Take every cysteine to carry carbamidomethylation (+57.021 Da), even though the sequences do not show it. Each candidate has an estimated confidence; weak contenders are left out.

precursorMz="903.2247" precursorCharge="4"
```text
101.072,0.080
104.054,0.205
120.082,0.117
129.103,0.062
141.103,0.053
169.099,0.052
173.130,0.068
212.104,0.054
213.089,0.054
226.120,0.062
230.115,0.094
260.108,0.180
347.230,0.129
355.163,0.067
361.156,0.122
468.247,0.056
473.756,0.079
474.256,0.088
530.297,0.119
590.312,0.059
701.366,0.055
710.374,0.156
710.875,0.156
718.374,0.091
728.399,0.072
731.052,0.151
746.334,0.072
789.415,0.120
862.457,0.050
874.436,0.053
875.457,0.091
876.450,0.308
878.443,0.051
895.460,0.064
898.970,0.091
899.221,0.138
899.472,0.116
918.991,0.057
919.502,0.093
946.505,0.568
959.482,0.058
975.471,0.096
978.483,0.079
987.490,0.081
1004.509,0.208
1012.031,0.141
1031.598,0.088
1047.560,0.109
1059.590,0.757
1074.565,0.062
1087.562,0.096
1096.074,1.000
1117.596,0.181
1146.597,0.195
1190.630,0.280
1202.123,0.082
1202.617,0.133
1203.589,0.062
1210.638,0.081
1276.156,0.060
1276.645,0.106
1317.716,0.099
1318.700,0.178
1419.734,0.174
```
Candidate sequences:
  LVTREEFAIMQTPAGELYDKSIIQSAQQDSIK (prob. 99%)
Modifications: none
Precursor error: +8.3 ppm
Explained intensity: 90%
Bond coverage: 19 of 31
From protein: Stalled ribosome sensor GCN1 (GCN1, Q92616)
Residues: 757-788
Organism: Homo sapiens
Stretches of unproven order: L1-E6, G15-E16, Y18-K20, S21-I22, Q28-D29, S30-K32
Explained peaks: 101.07 immonium Q; 104.05 immonium M; 120.08 immonium F; 129.10 y1-H2O; 141.10 int(PA-CO); 169.10 int(PA); 212.10 int(QT-H2O); 226.12 int(PAG); 230.12 int(QT); 260.11 int(MQ); 347.23 y3; 355.16 int(PAGE); 361.16 int(MQT); 468.25 int(PAGEL); 473.76 b8 2+; 474.26 b8 2+ 13C; 530.30 b9 2+; 590.31 y5; 701.37 b12-H2O 2+; 710.37 b12 2+; 710.88 b12 2+ 13C; 718.37 y6; 728.40 b6; 731.05 y20 3+; 789.42 y7; 862.46 y15 2+; 875.46 b7; 876.45 y8; 878.44 b16-H2O 2+; 898.97 p-NH3 4+; 899.22 p-NH3 4+ 13C; 899.47 p-NH3 4+ 13C2; 918.99 y16 2+; 946.51 b8; 987.49 y9-NH3; 1004.51 y9; 1012.03 y18 2+; 1031.60 a9; 1047.56 y19 2+; 1059.59 b9; 1087.56 y20-NH3 2+; 1096.07 y20 2+; 1117.60 y10; 1146.60 y21 2+; 1190.63 b10; 1202.12 y22-NH3 2+; 1202.62 y22-NH3 2+ 13C; 1210.64 y22 2+; 1276.16 y23 2+; 1317.72 y12; 1318.70 b11; 1419.73 b12

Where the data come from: Sample origin: Homo sapiens. Digestion: trypsin. MS2 fragmentation method: HCD.